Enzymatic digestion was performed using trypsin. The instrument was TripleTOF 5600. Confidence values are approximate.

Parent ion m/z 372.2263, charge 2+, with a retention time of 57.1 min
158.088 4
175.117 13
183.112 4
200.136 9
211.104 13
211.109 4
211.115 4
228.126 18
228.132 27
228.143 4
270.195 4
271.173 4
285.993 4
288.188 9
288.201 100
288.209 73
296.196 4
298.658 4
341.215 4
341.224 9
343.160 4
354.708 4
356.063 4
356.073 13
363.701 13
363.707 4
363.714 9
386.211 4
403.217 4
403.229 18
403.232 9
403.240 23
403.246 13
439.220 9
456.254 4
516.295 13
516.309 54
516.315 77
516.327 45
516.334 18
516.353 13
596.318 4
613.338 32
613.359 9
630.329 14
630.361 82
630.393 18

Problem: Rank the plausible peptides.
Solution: LGGIDLR (90%)

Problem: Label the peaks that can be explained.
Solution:
175.117 y1
288.201 y2
403.229 y3
516.315 y4
630.361 y6
228.132 b3
341.215 b4
456.254 b5
158.088 y1-NH3
271.173 y2-NH3
386.211 y3-NH3
613.338 y6-NH3
200.136 a3
363.714 precursor-NH3 2+
343.160 internal GGID

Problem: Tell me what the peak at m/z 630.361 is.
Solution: The signal at m/z 630.361 corresponds to y6, namely the last 6 residues (GGIDLR), charge 1+.

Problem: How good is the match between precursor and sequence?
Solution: With a calculated m/z of 372.2241, the error comes to +5.8 ppm.